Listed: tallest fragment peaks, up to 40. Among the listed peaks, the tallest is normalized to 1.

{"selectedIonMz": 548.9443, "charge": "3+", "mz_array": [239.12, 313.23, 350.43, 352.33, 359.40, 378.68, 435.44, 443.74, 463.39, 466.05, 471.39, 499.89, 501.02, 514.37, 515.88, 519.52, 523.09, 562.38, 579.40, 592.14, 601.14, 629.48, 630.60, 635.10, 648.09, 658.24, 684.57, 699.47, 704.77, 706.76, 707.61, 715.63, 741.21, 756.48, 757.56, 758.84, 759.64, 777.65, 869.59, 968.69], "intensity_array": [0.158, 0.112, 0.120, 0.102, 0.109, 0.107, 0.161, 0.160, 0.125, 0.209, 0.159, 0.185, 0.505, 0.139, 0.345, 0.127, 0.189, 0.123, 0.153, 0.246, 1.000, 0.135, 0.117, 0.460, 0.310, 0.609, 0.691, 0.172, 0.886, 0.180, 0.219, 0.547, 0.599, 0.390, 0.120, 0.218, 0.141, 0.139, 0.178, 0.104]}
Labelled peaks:
| m/z | ion |
|---|---|
| 359.40 | y3 |
| 443.74 | y7²⁺ |
| 501.02 | y8²⁺ |
| 601.14 | y10²⁺ |
| 658.24 | y11²⁺ |
| 715.63 | y12²⁺ |
| 758.84 | y13²⁺ |
| 579.40 | b10²⁺ |
| 684.57 | b12-H2O²⁺ |
Ranked matches:
1) QSNN(deam)EANLREEVLK (prob. 60%)
2) QSN(deam)NEANLREEVLK (prob. 15%)
3) QSNNEAN(deam)LREEVLK (prob. 15%)
Organism: Homo sapiens
Measured neutral mass: 1643.811 Da

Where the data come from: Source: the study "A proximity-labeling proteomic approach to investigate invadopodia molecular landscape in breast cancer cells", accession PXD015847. The sample was sourced from Homo sapiens. For digestion, trypsin was used. Recorded on LTQ Orbitrap Velos. The fragment scans are low resolution (about ±0.5 m/z).